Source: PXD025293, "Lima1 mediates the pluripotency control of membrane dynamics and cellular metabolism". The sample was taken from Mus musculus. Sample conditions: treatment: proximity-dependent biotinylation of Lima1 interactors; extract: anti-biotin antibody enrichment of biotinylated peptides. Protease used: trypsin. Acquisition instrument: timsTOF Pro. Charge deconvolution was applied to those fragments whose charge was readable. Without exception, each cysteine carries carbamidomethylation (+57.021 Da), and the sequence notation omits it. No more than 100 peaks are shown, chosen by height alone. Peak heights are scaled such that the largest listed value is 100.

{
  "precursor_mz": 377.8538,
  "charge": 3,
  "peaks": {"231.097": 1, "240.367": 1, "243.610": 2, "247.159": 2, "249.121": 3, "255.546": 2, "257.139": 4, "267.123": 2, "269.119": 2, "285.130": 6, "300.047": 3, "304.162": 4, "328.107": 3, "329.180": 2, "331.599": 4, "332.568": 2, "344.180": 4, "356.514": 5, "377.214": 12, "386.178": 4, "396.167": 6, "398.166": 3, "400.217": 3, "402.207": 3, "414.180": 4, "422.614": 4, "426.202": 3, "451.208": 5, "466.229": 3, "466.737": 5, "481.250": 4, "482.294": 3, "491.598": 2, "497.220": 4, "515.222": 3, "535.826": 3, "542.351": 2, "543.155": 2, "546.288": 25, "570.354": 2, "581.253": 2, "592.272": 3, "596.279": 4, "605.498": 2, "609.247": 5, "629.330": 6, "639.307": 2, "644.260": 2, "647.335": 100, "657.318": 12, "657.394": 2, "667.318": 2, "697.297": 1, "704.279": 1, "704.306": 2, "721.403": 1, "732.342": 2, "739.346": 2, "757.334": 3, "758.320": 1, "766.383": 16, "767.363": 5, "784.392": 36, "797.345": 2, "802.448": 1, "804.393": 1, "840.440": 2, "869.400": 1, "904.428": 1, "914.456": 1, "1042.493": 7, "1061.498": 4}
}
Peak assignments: 304.162 -> y2+ +ER, 546.288 -> y4+ +EL, 647.335 -> y5+ +T, 784.392 -> y6+ +H, 466.229 -> y7++ +F, 400.217 -> y3-NH3+, 629.330 -> y5-H2O+, 766.383 -> y6-H2O+, 767.363 -> y6-NH3+, 1042.493 -> y8-H2O+, 697.297 -> b6-H2O+, 231.097 -> int. TE, 344.180 -> int. TEL, 396.167 -> int. EFH-H2O, 414.180 -> int. EFH, 515.222 -> int. EFHT
Suggested sequence: AEFHTELER [99%]
PTMs: none | Elemental formula: C49H74N14O17 | Calculated mass: 1130.5356 Da | Share of listed intensity explained: 58% | Backbone bonds with an ion: 5 of 8 | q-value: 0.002 | From protein: 26S proteasome non-ATPase regulatory subunit 8 (Psmd8, Q9CX56) | Taxon: Mus musculus | Peptide ends: one end was not made by the enzyme | Residues whose order the peaks leave open: A1-E2, E6-L7, E8-R9